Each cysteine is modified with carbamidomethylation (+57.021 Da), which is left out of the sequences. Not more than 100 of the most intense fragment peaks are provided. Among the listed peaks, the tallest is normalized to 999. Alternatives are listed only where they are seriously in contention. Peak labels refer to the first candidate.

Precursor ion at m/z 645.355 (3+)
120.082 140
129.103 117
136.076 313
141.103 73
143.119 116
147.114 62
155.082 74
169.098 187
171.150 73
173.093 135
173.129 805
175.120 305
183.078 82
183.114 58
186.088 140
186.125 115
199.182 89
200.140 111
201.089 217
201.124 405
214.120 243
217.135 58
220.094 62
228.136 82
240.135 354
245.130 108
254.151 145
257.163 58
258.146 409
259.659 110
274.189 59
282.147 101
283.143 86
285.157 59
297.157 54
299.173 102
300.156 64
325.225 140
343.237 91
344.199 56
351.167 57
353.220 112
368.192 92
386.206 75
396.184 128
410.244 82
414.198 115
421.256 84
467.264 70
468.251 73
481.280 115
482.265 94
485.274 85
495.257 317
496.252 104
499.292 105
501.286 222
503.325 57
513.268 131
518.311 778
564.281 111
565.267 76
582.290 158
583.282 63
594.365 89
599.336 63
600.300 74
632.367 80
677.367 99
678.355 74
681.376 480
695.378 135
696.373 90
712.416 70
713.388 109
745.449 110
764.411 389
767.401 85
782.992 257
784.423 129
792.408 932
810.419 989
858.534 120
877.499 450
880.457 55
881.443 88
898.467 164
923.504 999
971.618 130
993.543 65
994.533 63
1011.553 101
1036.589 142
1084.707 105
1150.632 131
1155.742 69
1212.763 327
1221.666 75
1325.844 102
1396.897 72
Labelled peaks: 175.120 y1 +R; 274.189 y2 +V; 421.256 y3 +F; 518.311 y4 +P; 259.659 y4++; 681.376 y5 +Y; 810.419 y6 +T(fo); 923.504 y7 +L; 1036.589 y8 +L; 1150.632 y9 +N; 1221.666 y10 +A; 201.089 b2 +EA; 300.156 b3 +V; 414.198 b4 +N; 513.268 b5 +V; 600.300 b6 +S; 713.388 b7 +L; 784.423 b8 +A; 898.467 b9 +N; 1011.553 b10 +L; 257.163 y2-NH3; 501.286 y4-NH3; 792.408 y6-H2O; 183.078 b2-H2O; 282.147 b3-H2O; 495.257 b5-H2O; 582.290 b6-H2O; 695.378 b7-H2O; 767.401 b8-NH3; 880.457 b9-H2O; 881.443 b9-NH3; 993.543 b10-H2O; 994.533 b10-NH3; 173.093 a2; 386.206 a4; 485.274 a5; 173.129 internal-SL-CO; 183.114 internal-SL-H2O; 186.088 internal-AN; 186.125 internal-VN-CO; 200.140 internal-NL-CO; 201.124 internal-SL; 214.120 internal-VN; 217.135 internal-PF-CO; 228.136 internal-NL; 245.130 internal-PF; 285.157 internal-AVN; 299.173 internal-LAN; 344.199 internal-PFV; 120.082 imm F; 136.076 imm Y
Peptide call: EAVNVSLANLLT(fo)YPFVR [90%]
Molecular formula: C89H140N22O26
Calculated monoisotopic mass: 1933.0309 Da
Matched intensity: 63%
Bonds covered: 15 of 16
Measured neutral mass: 1933.043 Da

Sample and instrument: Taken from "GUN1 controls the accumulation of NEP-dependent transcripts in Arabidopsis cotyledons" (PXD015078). The sample analysed here came from Arabidopsis thaliana. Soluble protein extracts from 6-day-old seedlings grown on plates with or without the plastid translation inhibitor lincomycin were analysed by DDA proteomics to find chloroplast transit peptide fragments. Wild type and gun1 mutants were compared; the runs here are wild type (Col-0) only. Recorded for this sample: strain: Col-0; genotype: wild type; material: seedlings (cotyledons); treatment: none (no lincomycin); time: 6 days after sowing; extract: soluble protein fraction. Proteins were proteolysed with trypsin. Measurements were performed with Q Exactive as the instrument.